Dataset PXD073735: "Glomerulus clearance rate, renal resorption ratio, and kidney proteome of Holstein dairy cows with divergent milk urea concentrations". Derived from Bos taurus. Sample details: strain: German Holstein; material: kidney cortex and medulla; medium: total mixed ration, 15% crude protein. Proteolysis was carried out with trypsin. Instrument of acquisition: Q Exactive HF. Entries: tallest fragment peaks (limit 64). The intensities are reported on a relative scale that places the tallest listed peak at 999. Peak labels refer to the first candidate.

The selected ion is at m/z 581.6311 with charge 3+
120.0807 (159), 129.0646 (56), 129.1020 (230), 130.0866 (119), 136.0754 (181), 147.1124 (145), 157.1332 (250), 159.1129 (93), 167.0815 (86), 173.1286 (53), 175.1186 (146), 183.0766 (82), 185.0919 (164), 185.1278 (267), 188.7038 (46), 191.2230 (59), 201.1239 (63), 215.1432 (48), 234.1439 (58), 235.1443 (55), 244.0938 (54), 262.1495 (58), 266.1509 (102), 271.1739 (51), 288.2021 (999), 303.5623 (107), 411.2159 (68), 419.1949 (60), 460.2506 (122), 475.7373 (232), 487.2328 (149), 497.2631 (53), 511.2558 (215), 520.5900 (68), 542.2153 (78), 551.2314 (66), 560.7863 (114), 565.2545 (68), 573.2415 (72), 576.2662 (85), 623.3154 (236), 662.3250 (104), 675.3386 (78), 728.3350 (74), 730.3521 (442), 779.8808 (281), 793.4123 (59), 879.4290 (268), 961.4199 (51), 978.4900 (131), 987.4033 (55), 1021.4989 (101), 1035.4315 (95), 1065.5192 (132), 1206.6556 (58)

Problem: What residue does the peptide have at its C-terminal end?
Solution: Residue: arginine (R).

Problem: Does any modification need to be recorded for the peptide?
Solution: No modifications to list.

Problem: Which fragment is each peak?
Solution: 175.1186: y1 | 288.2021: y2 | 460.2506: y4 | 623.3154: y5 | 793.4123: y7 | 730.3521: y12^2+ | 487.2328: y12^3+ | 779.8808: y13^2+ | 185.1278: b2 | 411.2159: b7^2+ | 475.7373: b8^2+ | 1021.4989: b9 | 511.2558: b9^2+ | 560.7863: b10^2+ | 271.1739: y2-NH3 | 157.1332: a2 | 136.0754: immonium Y

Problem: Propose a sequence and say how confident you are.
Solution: ALVHERDEAVYGDLR
Estimated confidence: 0.99